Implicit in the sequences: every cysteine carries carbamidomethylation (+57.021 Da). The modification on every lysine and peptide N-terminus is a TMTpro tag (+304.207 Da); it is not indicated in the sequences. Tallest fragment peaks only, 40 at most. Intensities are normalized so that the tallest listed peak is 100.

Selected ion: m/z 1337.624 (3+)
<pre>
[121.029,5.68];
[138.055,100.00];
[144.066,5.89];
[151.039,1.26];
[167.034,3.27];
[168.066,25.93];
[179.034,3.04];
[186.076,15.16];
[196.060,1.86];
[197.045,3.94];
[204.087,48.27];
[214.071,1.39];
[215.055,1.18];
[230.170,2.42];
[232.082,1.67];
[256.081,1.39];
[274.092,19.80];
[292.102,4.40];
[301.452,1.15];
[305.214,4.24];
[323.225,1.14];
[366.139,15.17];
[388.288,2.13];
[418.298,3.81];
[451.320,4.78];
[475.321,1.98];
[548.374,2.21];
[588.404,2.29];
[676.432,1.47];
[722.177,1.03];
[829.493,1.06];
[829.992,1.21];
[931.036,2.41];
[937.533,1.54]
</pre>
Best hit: LGIYADVGNK carrying about 2353 Da of N-glycan of unsettled composition (confidence 90%)
Neutral mass: 4009.850 Da
Fragment annotation:
<pre>
[121.029,5.68] <unknown>;
[138.055,100.00] <HexNAc fragment oxonium>;
[144.066,5.89] <HexNAc fragment oxonium>;
[151.039,1.26] <unknown>;
[167.034,3.27] <unknown>;
[168.066,25.93] <HexNAc-2H2O oxonium>;
[179.034,3.04] <unknown>;
[186.076,15.16] <HexNAc-H2O oxonium>;
[196.060,1.86] <unknown>;
[197.045,3.94] <unknown>;
[204.087,48.27] <HexNAc oxonium>;
[214.071,1.39] <unknown>;
[215.055,1.18] <unknown>;
[230.170,2.42] <unknown>;
[232.082,1.67] <unknown>;
[256.081,1.39] <unknown>;
[274.092,19.80] <unknown>;
[292.102,4.40] <unknown>;
[301.452,1.15] <unknown>;
[305.214,4.24] <cleaved tag>;
[323.225,1.14] <unknown>;
[366.139,15.17] <HexHexNAc oxonium>;
[388.288,2.13] <unknown>;
[418.298,3.81] <b1>;
[451.320,4.78] <y1>;
[475.321,1.98] <b2>;
[548.374,2.21] <unknown>;
[588.404,2.29] <b3>;
[676.432,1.47] <unknown>;
[722.177,1.03] <unknown>;
[829.493,1.06] <Y0++>;
[829.992,1.21] <Y0++ 13C>;
[931.036,2.41] <Y1++>;
[937.533,1.54] <b6>
</pre>

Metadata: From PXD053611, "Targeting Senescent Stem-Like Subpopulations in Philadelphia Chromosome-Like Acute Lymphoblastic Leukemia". The sample was taken from Mus musculus. Recorded for this sample: run type: fraction series; material: leukemia cells from xenograft; health: CRLF2-rearranged Ph-like B-cell acute lymphoblastic leukemia; treatment: ruxolitinib in vivo; extract: TiO2 phosphopeptide enrichment; mixed channels: ruxolitinib 0, 3, 7, 28, 56 days in two xenograft models; fraction: 18. Digestion enzyme: trypsin. Acquisition: HCD on Q Exactive HF.